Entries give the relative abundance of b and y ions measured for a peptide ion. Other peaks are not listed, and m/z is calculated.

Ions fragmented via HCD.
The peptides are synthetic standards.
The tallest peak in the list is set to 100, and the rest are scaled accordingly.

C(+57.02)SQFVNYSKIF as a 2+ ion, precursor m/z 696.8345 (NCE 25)
166.086 : 36 y1+
248.070 : 55 b2+
279.170 : 72 y2+
376.129 : 100 b3+
407.265 : 36 y3+
494.297 : 53 y4+
523.197 : 77 b4+
557.753 : 27 b9++
573.303 : 4 y9++
614.295 : 40 b10++
622.265 : 66 b5+
657.361 : 36 y5+
736.308 : 32 b6+
771.404 : 84 y6+
870.472 : 70 y7+
899.372 : 42 b7+
986.404 : 52 b8+
1017.540 : 67 y8+
1114.499 : 32 b9+
1145.599 : 33 y9+
1227.583 : 17 b10+
1232.631 : 12 y10+

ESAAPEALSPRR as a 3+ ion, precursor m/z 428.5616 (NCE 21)
175.119 : 1 y1+
217.082 : 1 b2+
258.156 : 1 y4++
288.119 : 1 b3+
314.698 : 1 y5++
350.217 : 3 y6++
359.156 : 1 b4+
414.738 : 2 y7++
463.264 : 100 y8++
498.783 : 10 y9++
515.305 : 1 y4+
534.301 : 14 y10++
577.817 : 3 y11++

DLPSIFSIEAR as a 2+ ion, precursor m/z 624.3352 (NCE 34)
175.119 : 30 y1+
229.118 : 13 b2+
246.156 : 19 y2+
326.171 : 3 b3+
361.695 : 2 y6++
375.199 : 8 y3+
413.203 : 5 b4+
418.237 : 4 y7++
488.283 : 12 y4+
510.280 : 92 y9++
566.822 : 5 y10++
575.315 : 48 y5+
722.383 : 100 y6+
835.467 : 36 y7+
922.499 : 56 y8+
1019.552 : 43 y9+

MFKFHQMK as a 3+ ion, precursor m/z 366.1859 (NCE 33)
147.113 : 100 y1+
272.139 : 10 y4++
278.153 : 19 y2+
345.673 : 7 y5++
406.212 : 32 y3+
407.211 : 3 b3+
409.721 : 21 y6++
483.255 : 8 y7++
543.271 : 48 y4+
554.280 : 5 b4+
690.339 : 57 y5+
691.338 : 22 b5+
818.434 : 10 y6+

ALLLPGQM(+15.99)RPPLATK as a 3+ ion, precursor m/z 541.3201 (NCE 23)
147.113 : 1 y1+
185.128 : 13 b2+
248.160 : 1 y2+
298.213 : 22 b3+
319.198 : 1 y3+
411.297 : 5 b4+
508.349 : 1 b5+
557.805 : 2 y10++
606.332 : 100 y11++
626.387 : 1 y6+
662.874 : 25 y12++
719.416 : 40 y13++
775.958 : 1 y14++
1211.656 : 1 y11+

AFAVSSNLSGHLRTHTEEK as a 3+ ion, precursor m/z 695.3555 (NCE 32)
147.113 : 11 y1+
219.113 : 51 b2+
276.155 : 5 y2+
290.150 : 35 b3+
575.802 : 4 y9++
604.313 : 6 y10++
647.829 : 9 y11++
677.325 : 9 b7+
704.371 : 10 y12++
761.392 : 16 y13++
804.908 : 23 y14++
848.424 : 100 y15++
897.958 : 33 y16++
900.453 : 5 y7+
933.477 : 49 y17++
1013.537 : 6 y8+
1207.618 : 6 y10+
1294.650 : 8 y11+

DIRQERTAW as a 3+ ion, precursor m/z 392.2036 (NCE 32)
205.097 : 65 y1+
229.118 : 7 b2+
276.134 : 8 y2+
385.219 : 16 b3+
399.714 : 100 b6++
450.238 : 80 b7++
473.746 : 81 y7++
485.757 : 37 b8++
513.278 : 8 b4+
530.288 : 17 y8++
533.283 : 14 y4+
642.321 : 15 b5+
662.326 : 13 y5+

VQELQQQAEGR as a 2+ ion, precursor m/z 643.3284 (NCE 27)
175.119 : 3 y1+
228.134 : 91 b2+
232.140 : 28 y2+
344.672 : 1 y6++
357.177 : 59 b3+
361.183 : 19 y3+
408.702 : 3 y7++
432.220 : 28 y4+
465.244 : 2 y8++
470.261 : 16 b4+
529.765 : 4 y9++
560.279 : 29 y5+
593.794 : 17 y10++
598.320 : 9 b5+
688.337 : 48 y6+
726.378 : 5 b6+
816.396 : 60 y7+
854.437 : 4 b7+
925.474 : 3 b8+
929.480 : 46 y8+
1054.516 : 2 b9+
1058.522 : 100 y9+
1111.538 : 1 b10+
1186.581 : 2 y10+